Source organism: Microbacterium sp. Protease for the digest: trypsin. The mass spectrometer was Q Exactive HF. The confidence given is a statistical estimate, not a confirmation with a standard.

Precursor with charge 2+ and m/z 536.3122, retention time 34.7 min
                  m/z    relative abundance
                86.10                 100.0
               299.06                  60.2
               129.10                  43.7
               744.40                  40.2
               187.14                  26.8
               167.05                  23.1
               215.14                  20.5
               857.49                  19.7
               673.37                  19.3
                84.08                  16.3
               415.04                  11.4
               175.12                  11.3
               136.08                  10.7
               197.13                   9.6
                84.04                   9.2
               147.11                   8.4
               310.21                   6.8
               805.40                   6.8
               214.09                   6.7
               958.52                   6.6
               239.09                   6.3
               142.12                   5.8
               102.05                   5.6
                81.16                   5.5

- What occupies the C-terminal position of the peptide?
  It is arginine (R).

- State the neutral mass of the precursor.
  The value is 1070.610 Da, the product of (m/z − 1.00728) and 2.

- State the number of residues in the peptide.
  Length: 9 residues.

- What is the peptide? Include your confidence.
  {"LTIAQEQLR": "confident, 99%"}

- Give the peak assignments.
  84.04 [imm. E-H2O]; 86.10 [imm. L/I]; 102.05 [imm. E]; 175.12 [y1]; 187.14 [a2]; 197.13 [b2-H2O]; 215.14 [b2]; 310.21 [b3-H2O]; 673.37 [y5]; 744.40 [y6]; 857.49 [y7]; 958.52 [y8]

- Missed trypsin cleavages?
  None present.

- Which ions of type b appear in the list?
  b2.

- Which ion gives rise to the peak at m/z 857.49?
  Peak m/z 857.49 -> y7: the last 7 residues (IAQEQLR), charge 1+.

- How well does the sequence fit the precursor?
  Calculation gives m/z 536.3115, hence an error of +1.3 ppm.